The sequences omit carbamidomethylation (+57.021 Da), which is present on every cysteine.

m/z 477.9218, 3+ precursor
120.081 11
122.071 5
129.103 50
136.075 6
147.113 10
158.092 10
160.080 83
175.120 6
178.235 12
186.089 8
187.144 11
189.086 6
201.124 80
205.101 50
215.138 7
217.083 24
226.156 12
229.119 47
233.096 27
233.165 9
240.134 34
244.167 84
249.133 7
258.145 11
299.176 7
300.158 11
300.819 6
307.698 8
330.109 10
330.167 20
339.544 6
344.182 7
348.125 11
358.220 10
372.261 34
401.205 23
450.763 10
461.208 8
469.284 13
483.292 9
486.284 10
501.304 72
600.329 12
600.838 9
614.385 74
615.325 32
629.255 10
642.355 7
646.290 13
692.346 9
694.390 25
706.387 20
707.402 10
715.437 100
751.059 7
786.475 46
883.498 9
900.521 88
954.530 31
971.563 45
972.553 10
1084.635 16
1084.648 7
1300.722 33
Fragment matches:
* 129.103 = y_1-18
* 147.113 = y_1
* 158.092 = int(AN-28)
* 186.089 = int(AN)
* 187.144 = int(TI-28)
* 189.086 = int(TD-28)
* 201.124 = int(DL-28)
* 205.101 = a_2
* 215.138 = int(TI)
* 217.083 = int(TD)
* 226.156 = y_2-18
* 229.119 = int(DL)
* 233.096 = b_2
* 240.134 = int(EK-18)
* 244.167 = y_2
* 258.145 = int(EK)
* 300.158 = int(DLA)
* 307.698 = y_5^2
* 330.109 = b_3-18
* 330.167 = int(TDL)
* 344.182 = int(TIE)
* 348.125 = b_3
* 358.220 = y_6^2
* 372.261 = y_3
* 401.205 = int(TDLA)
* 450.763 = y_8^2
* 461.208 = b_4
* 483.292 = y_4-18
* 486.284 = y_9^2
* 501.304 = y_4
* 600.329 = y_11^2
* 614.385 = y_5
* 629.255 = b_6-17
* 642.355 = y_12-17^2
* 646.290 = b_6
* 715.437 = y_6
* 786.475 = y_7
* 883.498 = y_8-17
* 900.521 = y_8
* 954.530 = y_9-17
* 971.563 = y_9
* 1084.635 = y_10
* 1300.722 = y_12
Peptide candidates:
  MTDLANATIEKPK: 0.99
Modifications: none
Precursor error: -0.2 ppm
Intensity explained: 80%
Cleavages seen: 12 of 12
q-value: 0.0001
Source protein: Glucose-induced degradation protein 8 homolog isoform X1 (LOC113502272, A0A7E5WFU8)
Taxon: Trichoplusia ni
Neutral mass: 1430.744 Da
Residues whose order the peaks leave open: none

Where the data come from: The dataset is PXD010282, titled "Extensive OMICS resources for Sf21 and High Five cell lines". Organisms in this study: Spodoptera frugiperda and Trichoplusia ni. Conditions of this sample: strain: High Five; material: cells; extract: tryptic peptides, high pH reversed-phase prefractionated; method: MaxQuant Andromeda peak list, HCD FTMS. Digestion protease: trypsin. Fragments with a clear isotope pattern were recalculated as singly charged ions.